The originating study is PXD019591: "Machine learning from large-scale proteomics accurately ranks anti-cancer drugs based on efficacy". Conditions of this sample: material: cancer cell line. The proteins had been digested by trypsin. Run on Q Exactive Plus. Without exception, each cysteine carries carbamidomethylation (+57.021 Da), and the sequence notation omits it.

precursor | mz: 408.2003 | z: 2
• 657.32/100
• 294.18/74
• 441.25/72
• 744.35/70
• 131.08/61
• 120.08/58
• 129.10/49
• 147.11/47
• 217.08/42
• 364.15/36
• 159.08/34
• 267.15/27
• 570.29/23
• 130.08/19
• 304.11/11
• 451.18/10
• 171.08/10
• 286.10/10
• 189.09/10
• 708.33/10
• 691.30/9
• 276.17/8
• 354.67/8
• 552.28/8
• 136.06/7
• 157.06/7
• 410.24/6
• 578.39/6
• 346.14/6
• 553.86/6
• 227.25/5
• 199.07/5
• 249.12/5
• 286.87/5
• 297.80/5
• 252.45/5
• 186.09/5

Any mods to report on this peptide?
No reportable modification.

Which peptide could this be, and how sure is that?
- ASYEAFK (98%)

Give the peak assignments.
y1 +K = 147.11, y2 +F = 294.18, y5 +YEA = 657.32, y6 +S = 744.35, b2 +AS = 159.08, b4 +YE = 451.18, y1-18 = 129.10, y1-17 = 130.08, y2-18 = 276.17, a2 = 131.08, YEA-18 internal = 346.14, YEA internal = 364.15, immonium F = 120.08